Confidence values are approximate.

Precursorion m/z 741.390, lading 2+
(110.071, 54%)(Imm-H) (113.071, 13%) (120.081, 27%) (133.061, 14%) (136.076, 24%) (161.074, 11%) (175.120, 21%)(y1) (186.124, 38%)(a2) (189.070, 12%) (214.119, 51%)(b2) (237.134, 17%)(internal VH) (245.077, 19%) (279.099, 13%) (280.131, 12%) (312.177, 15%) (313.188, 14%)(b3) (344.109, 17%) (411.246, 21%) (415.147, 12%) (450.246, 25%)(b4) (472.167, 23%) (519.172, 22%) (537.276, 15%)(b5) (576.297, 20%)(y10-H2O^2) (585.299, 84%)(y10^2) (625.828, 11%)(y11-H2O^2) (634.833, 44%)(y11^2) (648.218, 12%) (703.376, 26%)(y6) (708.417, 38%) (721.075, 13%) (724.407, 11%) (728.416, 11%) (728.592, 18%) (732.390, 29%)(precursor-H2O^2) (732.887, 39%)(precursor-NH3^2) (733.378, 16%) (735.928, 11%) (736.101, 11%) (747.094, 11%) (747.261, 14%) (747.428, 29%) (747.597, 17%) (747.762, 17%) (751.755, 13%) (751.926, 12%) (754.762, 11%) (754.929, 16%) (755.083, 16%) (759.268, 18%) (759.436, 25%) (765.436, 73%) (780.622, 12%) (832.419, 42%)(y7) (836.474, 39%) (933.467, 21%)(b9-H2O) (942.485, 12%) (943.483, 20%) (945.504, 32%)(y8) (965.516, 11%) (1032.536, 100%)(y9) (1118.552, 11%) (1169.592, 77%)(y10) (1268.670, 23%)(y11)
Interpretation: NVVHSLEATENIR, 99%
Mods: none
Backbone bonds with an ion: 7 of 12
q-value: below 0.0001
Protein: Prolyl 4-hydroxylase subunit alpha-3 (P4ha3, Q6W3F0)
Position in protein: 100-112
Organism: Mus musculus
Measured neutral mass: 1480.765 Da
Order taken from the database: N1-V2, A8-I12

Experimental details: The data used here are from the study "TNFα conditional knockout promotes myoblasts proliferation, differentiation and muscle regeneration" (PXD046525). The sample material stems from Mus musculus. Conditions of this sample: material: primary myoblasts; genotype: floxed control (Tnf flox); time: 2 days differentiation; extract: nuclear protein fraction. The proteins underwent trypsin digestion. Tandem mass spectra were obtained on Orbitrap Exploris 480 by means of HCD fragmentation.